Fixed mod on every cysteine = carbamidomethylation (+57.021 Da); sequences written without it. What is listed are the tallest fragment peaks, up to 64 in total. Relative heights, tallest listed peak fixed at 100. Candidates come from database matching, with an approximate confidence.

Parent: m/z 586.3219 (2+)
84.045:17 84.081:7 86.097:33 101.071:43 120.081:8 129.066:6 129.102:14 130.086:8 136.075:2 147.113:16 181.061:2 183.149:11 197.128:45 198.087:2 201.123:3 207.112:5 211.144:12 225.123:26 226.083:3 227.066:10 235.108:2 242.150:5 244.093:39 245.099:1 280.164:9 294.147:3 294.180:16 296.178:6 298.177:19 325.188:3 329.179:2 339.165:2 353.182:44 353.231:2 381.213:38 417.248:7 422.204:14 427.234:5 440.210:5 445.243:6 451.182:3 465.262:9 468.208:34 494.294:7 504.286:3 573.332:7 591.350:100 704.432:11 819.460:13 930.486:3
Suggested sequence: (pyro)-QIQDIPLSFK (prob. 99%)
Matched intensity: 90%
From protein: NTR domain-containing protein (DPMN_172131, A0A9D4E2J1)
Location: 119-128
Species: Dreissena polymorpha
Measured neutral mass: 1170.629 Da
Residues whose order the peaks leave open: Q1-I2
Fragment ions: 84.045 (a1), 84.081 (immonium K-NH3), 86.097 (immonium L/I), 101.071 (immonium Q), 120.081 (immonium F), 129.102 (y1-H2O), 130.086 (y1-NH3), 147.113 (y1), 183.149 (int(IP-CO)), 197.128 (a2), 201.123 (int(LS)), 207.112 (b2-H2O), 211.144 (int(IP)), 225.123 (b2), 235.108 (int(SF)), 242.150 (int(IQ)), 244.093 (int(QD)), 280.164 (int(PLS-H2O)), 294.180 (y2), 296.178 (y5++), 298.177 (int(PLS)), 325.188 (a3), 353.182 (b3), 381.213 (y3), 440.210 (a4), 445.243 (int(PLSF)), 451.182 (b4-NH3), 465.262 (y8-H2O++), 468.208 (b4), 494.294 (y4), 591.350 (y5), 704.432 (y6), 819.460 (y7), 930.486 (y8-NH3)

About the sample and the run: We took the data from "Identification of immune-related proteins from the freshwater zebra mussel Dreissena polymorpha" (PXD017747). Biological source: Dreissena polymorpha. The study looks for immune proteins of the zebra mussel Dreissena polymorpha by exposing pooled hemolymph ex vivo for 4 h to the protozoan Cryptosporidium parvum or to RNA poly I:C (a virus mimic), against unexposed controls. Hemocytes and plasma were analysed separately by label-free shotgun proteomics, with five replicates per condition and compartment. Cleavage enzyme: trypsin. The instrument was Q Exactive HF.